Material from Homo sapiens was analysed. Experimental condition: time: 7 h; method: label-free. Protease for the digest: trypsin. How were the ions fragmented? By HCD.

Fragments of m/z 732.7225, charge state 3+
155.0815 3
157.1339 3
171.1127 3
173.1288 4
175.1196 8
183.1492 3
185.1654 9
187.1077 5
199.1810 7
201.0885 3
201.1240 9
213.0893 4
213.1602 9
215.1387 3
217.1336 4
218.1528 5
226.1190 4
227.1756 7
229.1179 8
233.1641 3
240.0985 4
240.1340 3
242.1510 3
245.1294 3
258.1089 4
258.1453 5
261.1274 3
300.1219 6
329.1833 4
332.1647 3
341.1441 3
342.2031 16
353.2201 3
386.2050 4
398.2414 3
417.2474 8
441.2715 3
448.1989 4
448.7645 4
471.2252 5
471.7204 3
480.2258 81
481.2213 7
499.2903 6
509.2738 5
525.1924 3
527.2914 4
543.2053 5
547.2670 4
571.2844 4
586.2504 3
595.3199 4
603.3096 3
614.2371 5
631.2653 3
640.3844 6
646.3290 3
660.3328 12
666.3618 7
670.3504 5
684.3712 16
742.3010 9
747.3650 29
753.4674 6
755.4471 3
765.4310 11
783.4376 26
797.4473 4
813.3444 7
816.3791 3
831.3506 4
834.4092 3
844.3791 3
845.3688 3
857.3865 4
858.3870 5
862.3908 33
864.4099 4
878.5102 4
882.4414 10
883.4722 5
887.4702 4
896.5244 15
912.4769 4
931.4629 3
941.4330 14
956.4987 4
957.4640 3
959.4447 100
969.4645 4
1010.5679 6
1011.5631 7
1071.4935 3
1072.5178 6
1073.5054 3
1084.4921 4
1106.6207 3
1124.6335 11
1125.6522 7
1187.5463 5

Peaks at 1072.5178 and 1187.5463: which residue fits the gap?
gap=115.0285; residue=aspartate (D); residue mass=115.0269

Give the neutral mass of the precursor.
The m/z less the proton mass (1.00728), all multiplied by 3, is 2195.146 Da.

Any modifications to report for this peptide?
Affirmative: deamidation on N15.

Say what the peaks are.
218.1528 y2 +AK; 417.2474 y4 +AQ; 603.3096 y6 +GE; 660.3328 y7 +G; 747.3650 y8 +S; 862.3908 y9 +N(+0.98); 959.4447 y10 +P; 480.2258 y10++; 1072.5178 y11 +L; 1187.5463 y12 +D; 213.1602 b2 +LV; 398.2414 b4 +GQ; 684.3712 b8; 783.4376 b9 +V; 896.5244 b10 +L; 1124.6335 b12 +LD; 201.1240 y2-NH3; 329.1833 y3-NH3; 844.3791 y9-H2O; 845.3688 y9-NH3; 941.4330 y10-H2O; 471.2252 y10-H2O++; 509.2738 b6-NH3; 595.3199 b7-H2O; 666.3618 b8-H2O; 765.4310 b9-H2O; 878.5102 b10-H2O; 1106.6207 b12-H2O; 185.1654 a2; 755.4471 a9; 171.1127 AV internal; 199.1810 LL-CO internal; 201.0885 EA internal; 213.0893 PN(+0.98) internal; 227.1756 LL internal; 229.1179 LD internal; 240.0985 GEA-H2O internal; 240.1340 SAV-H2O internal; 258.1089 GEA internal; 258.1453 SAV internal; 300.1219 PN(+0.98)S internal; 342.2031 LLD internal; 441.2715 VLLD internal; 543.2053 PN(+0.98)SGGE internal

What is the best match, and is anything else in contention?
LVGQGASAVLLDLPN(+0.98)SGGEAQAK, probability 99%

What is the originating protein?
3-hydroxyacyl-CoA dehydrogenase type-2 (HSD17B10, Q99714), residues 30 to 52.

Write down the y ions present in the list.
y2, y4, y6, y7, y8, y9, y10, y11 and y12.

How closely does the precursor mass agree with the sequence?
By calculation the m/z is 732.7217, which means an error of +1.0 ppm.